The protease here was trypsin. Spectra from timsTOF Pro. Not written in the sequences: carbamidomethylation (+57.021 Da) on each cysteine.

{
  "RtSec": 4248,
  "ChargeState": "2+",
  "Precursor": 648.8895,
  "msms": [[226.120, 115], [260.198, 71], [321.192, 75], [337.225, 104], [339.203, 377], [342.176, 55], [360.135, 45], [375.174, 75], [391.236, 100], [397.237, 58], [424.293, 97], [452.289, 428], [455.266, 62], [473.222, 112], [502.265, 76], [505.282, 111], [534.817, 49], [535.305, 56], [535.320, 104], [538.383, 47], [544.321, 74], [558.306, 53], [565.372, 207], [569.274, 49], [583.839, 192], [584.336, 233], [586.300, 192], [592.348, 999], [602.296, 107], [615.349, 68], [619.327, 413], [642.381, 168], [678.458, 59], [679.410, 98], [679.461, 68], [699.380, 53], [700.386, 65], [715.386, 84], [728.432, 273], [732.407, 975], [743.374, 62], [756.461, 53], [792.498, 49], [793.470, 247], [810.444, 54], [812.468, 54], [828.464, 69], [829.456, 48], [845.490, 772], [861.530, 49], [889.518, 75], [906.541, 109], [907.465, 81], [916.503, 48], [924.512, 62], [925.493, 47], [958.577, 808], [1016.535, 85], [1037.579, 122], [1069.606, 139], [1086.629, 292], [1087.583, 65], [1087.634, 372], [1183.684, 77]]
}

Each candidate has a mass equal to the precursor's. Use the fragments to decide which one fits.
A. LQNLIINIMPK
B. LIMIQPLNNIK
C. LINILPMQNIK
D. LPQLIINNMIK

Result: D, LPQLIINNMIK. The matched b and y ions number 2 for A, 4 for B, 4 for C and 17 for D.

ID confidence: firm
Fragment matches: 226.120 (internal PQ) | 260.198 (y2) | 321.192 (b3-H2O) | 339.203 (b3) | 342.176 (internal INN) | 360.135 (internal NNM) | 391.236 (y3) | 424.293 (a4) | 452.289 (b4) | 473.222 (internal INNM) | 505.282 (y4) | 535.305 (y9-NH3^2) | 565.372 (b5) | 583.839 (y10-NH3^2) | 584.336 (y10-NH3^2+i) | 592.348 (y10^2) | 602.296 (y5-NH3) | 619.327 (y5) | 678.458 (b6) | 679.410 (internal PQLIIN) | 715.386 (y6-NH3) | 732.407 (y6) | 792.498 (b7) | 828.464 (y7-NH3) | 845.490 (y7) | 889.518 (b8-NH3) | 906.541 (b8) | 958.577 (y8) | 1037.579 (b9) | 1069.606 (y9-NH3) | 1086.629 (y9) | 1087.634 (y9+i) | 1183.684 (y10)